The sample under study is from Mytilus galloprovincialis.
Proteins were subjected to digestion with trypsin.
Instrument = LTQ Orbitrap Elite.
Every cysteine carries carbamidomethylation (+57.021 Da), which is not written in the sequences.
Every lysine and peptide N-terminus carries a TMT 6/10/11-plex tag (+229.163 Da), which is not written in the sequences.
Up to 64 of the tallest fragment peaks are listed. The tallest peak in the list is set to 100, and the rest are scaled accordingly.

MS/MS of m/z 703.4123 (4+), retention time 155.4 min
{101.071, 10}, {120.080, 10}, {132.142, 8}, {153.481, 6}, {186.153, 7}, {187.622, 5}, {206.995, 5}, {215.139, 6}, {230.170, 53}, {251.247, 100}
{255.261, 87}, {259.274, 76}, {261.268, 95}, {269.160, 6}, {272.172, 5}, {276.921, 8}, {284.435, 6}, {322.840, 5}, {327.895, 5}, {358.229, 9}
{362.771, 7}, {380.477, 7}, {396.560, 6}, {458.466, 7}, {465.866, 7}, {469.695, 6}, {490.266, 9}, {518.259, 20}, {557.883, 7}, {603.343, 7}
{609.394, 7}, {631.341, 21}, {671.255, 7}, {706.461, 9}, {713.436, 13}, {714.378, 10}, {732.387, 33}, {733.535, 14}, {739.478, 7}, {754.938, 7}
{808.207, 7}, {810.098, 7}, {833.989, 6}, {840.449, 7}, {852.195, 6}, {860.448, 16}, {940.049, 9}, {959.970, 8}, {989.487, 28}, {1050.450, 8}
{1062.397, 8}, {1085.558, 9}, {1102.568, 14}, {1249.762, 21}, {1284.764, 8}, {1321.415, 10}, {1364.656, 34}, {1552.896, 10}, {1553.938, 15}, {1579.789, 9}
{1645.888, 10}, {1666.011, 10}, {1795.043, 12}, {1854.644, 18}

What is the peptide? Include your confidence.
QCLTQELFDQLKDKK
Confidence in the match: confident

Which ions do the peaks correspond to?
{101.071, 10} imm. Q, {120.080, 10} imm. F, {132.142, 8} n/a, {153.481, 6} n/a, {186.153, 7} n/a, {187.622, 5} n/a, {206.995, 5} n/a, {215.139, 6} n/a, {230.170, 53} tag ion, {251.247, 100} n/a
{255.261, 87} n/a, {259.274, 76} n/a, {261.268, 95} n/a, {269.160, 6} n/a, {272.172, 5} n/a, {276.921, 8} n/a, {284.435, 6} n/a, {322.840, 5} n/a, {327.895, 5} n/a, {358.229, 9} b1
{362.771, 7} n/a, {380.477, 7} n/a, {396.560, 6} n/a, {458.466, 7} n/a, {465.866, 7} n/a, {469.695, 6} n/a, {490.266, 9} a2, {518.259, 20} b2, {557.883, 7} n/a, {603.343, 7} a3
{609.394, 7} n/a, {631.341, 21} b3, {671.255, 7} n/a, {706.461, 9} n/a, {713.436, 13} n/a, {714.378, 10} b4-H2O, {732.387, 33} b4, {733.535, 14} y2, {739.478, 7} n/a, {754.938, 7} n/a
{808.207, 7} n/a, {810.098, 7} n/a, {833.989, 6} n/a, {840.449, 7} n/a, {852.195, 6} n/a, {860.448, 16} b5, {940.049, 9} n/a, {959.970, 8} n/a, {989.487, 28} b6, {1050.450, 8} n/a
{1062.397, 8} n/a, {1085.558, 9} b7-NH3, {1102.568, 14} b7, {1249.762, 21} n/a, {1284.764, 8} n/a, {1321.415, 10} n/a, {1364.656, 34} b9, {1552.896, 10} n/a, {1553.938, 15} n/a, {1579.789, 9} n/a
{1645.888, 10} n/a, {1666.011, 10} n/a, {1795.043, 12} n/a, {1854.644, 18} n/a

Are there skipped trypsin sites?
The sequence shows 2: after K12 and K14.

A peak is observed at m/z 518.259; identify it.
Peak m/z 518.259 -> b2: the first 2 residues (QC), charge 1+.

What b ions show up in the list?
b1, b2, b3, b4, b5, b6, b7 and b9.